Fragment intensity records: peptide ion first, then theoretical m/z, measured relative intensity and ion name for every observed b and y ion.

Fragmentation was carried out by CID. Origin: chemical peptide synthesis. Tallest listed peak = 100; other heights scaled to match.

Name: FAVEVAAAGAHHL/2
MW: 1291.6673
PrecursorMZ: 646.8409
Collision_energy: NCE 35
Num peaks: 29
219.113 12 b2+
269.161 10 y2+
303.161 1 y6++
318.181 10 b3+
374.198 1 y8++
406.220 12 y3+
423.733 4 y9++
447.224 26 b4+
477.257 13 y4+
488.254 13 y10++
534.278 73 y5+
537.788 54 y11++
546.292 22 b5+
573.307 13 y12++
581.294 29 b12++
605.315 54 y6+
617.329 23 b6+
676.353 60 y7+
688.366 19 b7+
747.390 100 y8+
759.404 26 b8+
816.425 10 b9+
846.458 46 y9+
887.462 7 b10+
975.501 33 y10+
1024.521 14 b11+
1074.569 6 y11+
1145.606 1 y12+
1161.580 2 b12+

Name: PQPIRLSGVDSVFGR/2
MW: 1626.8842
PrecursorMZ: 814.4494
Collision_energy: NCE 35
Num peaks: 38
226.119 1 b2+
232.140 1 y2+
323.171 1 b3+
379.209 3 y3+
390.206 1 y7++
396.740 2 b7++
425.251 1 b8++
436.255 2 b4+
462.233 1 y9++
474.785 1 b9++
478.277 3 y4+
532.298 2 b10++
565.309 100 y5+
575.814 3 b11++
592.357 6 b5+
625.349 3 b12++
653.367 1 y12++
680.336 5 y6+
701.894 20 y13++
705.441 4 b6+
727.394 2 b14++
765.923 3 y14++
779.405 4 y7+
792.473 18 b7+
836.426 5 y8+
849.494 2 b8+
923.458 10 y9+
948.562 5 b9+
1036.542 14 y10+
1063.589 96 b10+
1150.621 3 b11+
1192.643 1 y11+
1249.690 5 b12+
1305.727 1 y12+
1396.758 2 b13+
1402.780 1 y13+
1453.780 11 b14+
1530.839 1 y14+

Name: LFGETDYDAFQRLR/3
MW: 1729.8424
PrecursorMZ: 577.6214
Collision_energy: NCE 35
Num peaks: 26
175.119 1 y1+
261.160 6 b2+
288.203 2 y2+
318.181 1 b3+
360.219 1 y5++
395.738 2 y6++
444.304 1 y3+
447.224 1 b4+
453.251 1 y7++
534.783 2 y8++
548.271 1 b5+
572.363 1 y4+
592.296 2 y9++
642.820 7 y10++
663.298 4 b6+
707.341 3 y11++
719.431 1 y5+
722.331 1 b12++
735.852 100 y12++
778.873 1 b13++
790.468 1 y6+
809.386 14 y13++
826.362 1 b7+
941.389 1 b8+
1068.558 1 y8+
1183.585 1 y9+

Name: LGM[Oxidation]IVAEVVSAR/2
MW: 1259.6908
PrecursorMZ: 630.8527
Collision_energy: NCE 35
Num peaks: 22
246.156 8 y2+
318.148 18 b3+
333.188 34 y3+
431.232 17 b4+
432.257 31 y4+
472.282 2 y9++
530.301 47 b5+
531.325 27 y5+
545.800 19 y10++
574.311 4 y11++
601.338 21 b6+
660.367 37 y6+
730.380 11 b7+
731.405 100 y7+
829.449 20 b8+
830.473 66 y8+
928.517 34 b9+
943.557 22 y9+
1015.549 9 b10+
1086.586 2 b11+
1090.593 1 y10+
1147.614 2 y11+

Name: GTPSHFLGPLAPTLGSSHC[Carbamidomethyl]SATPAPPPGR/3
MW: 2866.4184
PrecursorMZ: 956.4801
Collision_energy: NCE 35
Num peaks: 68
314.148 1 b6++
329.193 1 y3+
343.161 1 b4+
346.198 1 y7++
370.690 1 b7++
399.201 1 b8++
426.246 5 y4+
432.240 1 y9++
475.756 1 y10++
480.220 5 b5+
504.269 1 b10++
523.299 46 y5+
555.772 1 y11++
588.314 1 b12++
594.336 2 y6+
624.301 6 y12++
627.289 11 b6+
667.817 3 y13++
691.389 45 y7+
695.380 2 b14++
711.333 2 y14++
739.844 4 y15++
740.373 26 b7+
767.407 1 b16++
792.436 15 y8+
796.386 2 y16++
797.394 18 b8+
846.910 2 y17++
863.473 8 y9+
879.452 5 b18++
894.447 3 b9+
895.436 63 y18++
930.955 19 y19++
950.505 7 y10+
959.467 1 b19++
1002.983 2 b20++
1007.531 3 b10+
1038.502 10 b21++
1078.568 14 b11+
1089.026 18 b22++
1110.536 16 y11+
1121.076 100 y23++
1137.552 1 b23++
1173.071 27 b24++
1175.621 1 b12+
1194.610 56 y24++
1221.597 1 b25++
1247.595 7 y12+
1263.140 13 y25++
1270.124 2 b26++
1276.668 1 b13+
1306.656 25 y26++
1318.650 1 b27++
1334.627 3 y13+
1355.182 1 y27++
1389.753 2 b14+
1405.706 1 y28++
1421.659 2 y14+
1446.774 1 b15+
1478.681 8 y15+
1533.806 1 b16+
1591.765 1 y16+
1620.838 1 b17+
1692.812 1 y17+
1789.865 5 y18+
1860.902 1 y19+
1917.928 1 b19+
1973.986 1 y20+